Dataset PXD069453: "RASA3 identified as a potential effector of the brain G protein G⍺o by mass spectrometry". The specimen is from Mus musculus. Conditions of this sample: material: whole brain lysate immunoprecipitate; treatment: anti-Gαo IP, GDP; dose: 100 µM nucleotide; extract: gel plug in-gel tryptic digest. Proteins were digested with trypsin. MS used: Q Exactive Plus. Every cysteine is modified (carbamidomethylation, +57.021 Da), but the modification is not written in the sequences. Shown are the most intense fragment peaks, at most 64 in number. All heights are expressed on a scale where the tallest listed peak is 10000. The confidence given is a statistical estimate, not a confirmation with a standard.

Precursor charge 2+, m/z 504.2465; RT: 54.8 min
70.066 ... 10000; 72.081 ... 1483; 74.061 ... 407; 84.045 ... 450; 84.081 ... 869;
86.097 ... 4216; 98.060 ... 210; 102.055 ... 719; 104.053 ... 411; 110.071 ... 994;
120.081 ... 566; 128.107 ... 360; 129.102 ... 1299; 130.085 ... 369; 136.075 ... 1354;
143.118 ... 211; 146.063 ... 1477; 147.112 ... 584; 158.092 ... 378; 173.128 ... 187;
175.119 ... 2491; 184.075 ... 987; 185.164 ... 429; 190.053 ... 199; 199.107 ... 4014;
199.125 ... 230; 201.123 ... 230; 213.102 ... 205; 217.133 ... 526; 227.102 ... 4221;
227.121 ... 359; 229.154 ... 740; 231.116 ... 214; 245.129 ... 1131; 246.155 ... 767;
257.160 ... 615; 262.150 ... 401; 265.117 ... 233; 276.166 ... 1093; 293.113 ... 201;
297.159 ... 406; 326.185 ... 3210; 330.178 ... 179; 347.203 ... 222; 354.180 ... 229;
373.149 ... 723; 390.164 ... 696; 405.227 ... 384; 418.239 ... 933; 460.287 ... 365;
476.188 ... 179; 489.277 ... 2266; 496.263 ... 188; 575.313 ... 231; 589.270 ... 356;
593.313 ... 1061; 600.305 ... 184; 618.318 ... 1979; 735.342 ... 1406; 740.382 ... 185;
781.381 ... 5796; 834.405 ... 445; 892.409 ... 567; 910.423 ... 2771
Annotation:
y1 +R 175.119
y2 +T 276.166
y3 +A 347.203
y4 +A 418.239
y5 +A 489.277
y6 +E 618.318
y7 +Y 781.381
y8 +E 910.423
b2 +PE 227.102
b3 +Y 390.164
y1-NH3 158.092
y3-NH3 330.178
y6-H2O 600.305
y8-H2O 892.409
a2 199.107
int(EY-CO) 265.117
int(EY) 293.113
immonium P 70.066
immonium T 74.061
immonium E-H2O 84.045
immonium E 102.055
immonium Y 136.075
Best match: PEYEAAATR (probable, 90%)
Formula: C43H66N12O16; Calculated monoisotopic mass: 1006.4720 Da; Intensity explained: 58%; Bond coverage: 8 of 8; Species: Mus musculus